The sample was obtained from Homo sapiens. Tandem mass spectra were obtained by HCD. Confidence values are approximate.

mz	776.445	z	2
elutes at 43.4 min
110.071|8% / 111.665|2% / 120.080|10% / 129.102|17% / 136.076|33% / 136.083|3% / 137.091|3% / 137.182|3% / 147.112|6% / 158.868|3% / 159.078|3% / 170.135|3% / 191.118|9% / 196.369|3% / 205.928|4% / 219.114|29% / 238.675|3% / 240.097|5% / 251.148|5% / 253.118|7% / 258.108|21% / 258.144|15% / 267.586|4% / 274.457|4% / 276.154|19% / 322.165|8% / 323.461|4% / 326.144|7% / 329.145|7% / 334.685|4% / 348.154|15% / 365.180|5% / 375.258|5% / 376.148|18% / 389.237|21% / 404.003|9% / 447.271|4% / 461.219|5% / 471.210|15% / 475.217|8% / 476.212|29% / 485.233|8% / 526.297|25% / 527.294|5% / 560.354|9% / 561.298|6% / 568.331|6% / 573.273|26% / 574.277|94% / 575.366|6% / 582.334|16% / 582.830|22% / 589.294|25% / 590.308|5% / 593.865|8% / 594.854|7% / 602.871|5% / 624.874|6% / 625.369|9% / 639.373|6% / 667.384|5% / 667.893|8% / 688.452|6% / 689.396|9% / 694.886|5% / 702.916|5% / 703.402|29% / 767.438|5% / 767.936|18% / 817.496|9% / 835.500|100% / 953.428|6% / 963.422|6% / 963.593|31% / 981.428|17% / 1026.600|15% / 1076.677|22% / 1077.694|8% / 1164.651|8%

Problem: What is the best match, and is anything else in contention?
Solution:
* FAEQLKPLVHLEK (99%)

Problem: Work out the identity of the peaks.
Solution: y7 835.500 | y8 963.593 | b4 476.212 | b2 219.114 | y4 526.297 | b5 589.294 | b10^2 M+1 582.830 | y9 1076.677 | EQ internal 258.108 | y3 389.237 | y2 276.154 | precursor-NH3^2 767.936 | y1-H2O 129.102 | b10^2 582.334 | y2-H2O 258.144 | b3 348.154 | b9 1026.600 | F immonium 120.080 | PLVHLE internal 689.396 | y5 625.369 | a2 191.118 | PLVHL internal 560.354 | y7-H2O 817.496 | H immonium 110.071 | y10-H2O^2 593.865 | AEQ internal 329.145 | a5 561.298 | y1 147.112 | y12^2 702.916 | EQ-H2O internal 240.097 | b12-NH3^2 694.886 | y10^2 602.871 | precursor-H2O^2 767.438 | HL internal 251.148 | PLVH internal 447.271

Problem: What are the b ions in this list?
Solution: b2, b3, b4, b5, b9 and b10.

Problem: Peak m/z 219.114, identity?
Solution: Peak m/z 219.114 -> b2: the first 2 residues (FA), charge 1+.

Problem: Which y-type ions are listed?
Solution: y1, y2, y3, y4, y5, y7, y8, y9, y10 and y12.

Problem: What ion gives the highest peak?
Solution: The peak at m/z 835.500 is the ion y7, which here means the last 7 residues (PLVHLEK), charge 1+.